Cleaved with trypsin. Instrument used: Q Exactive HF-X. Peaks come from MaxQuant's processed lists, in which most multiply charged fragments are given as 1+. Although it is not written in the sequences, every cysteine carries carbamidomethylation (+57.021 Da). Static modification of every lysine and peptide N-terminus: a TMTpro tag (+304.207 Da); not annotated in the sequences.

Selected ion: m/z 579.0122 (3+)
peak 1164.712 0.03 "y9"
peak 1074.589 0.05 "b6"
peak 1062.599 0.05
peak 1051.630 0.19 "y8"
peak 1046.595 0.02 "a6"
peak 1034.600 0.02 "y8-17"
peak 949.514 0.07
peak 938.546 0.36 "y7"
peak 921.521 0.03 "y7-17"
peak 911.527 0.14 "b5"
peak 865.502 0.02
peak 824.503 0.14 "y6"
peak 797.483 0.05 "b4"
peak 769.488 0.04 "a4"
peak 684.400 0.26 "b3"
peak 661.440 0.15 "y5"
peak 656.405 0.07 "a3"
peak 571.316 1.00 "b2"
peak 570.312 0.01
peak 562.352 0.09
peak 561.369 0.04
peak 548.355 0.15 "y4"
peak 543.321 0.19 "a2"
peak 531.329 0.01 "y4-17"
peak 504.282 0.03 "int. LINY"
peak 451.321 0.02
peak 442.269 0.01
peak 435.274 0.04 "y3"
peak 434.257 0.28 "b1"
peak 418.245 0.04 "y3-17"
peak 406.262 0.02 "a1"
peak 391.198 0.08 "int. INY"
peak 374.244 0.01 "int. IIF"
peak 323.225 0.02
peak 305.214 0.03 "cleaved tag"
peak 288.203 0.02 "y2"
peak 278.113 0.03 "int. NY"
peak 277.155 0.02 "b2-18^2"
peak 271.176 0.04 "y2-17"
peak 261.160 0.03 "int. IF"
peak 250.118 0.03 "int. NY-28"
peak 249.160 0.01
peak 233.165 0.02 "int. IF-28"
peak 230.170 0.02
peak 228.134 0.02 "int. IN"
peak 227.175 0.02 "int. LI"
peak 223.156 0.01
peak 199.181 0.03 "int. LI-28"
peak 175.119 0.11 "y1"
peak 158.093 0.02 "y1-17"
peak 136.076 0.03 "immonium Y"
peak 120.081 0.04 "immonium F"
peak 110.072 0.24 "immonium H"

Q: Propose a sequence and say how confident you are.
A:
* EHLINYIIFLR (prob. 99%)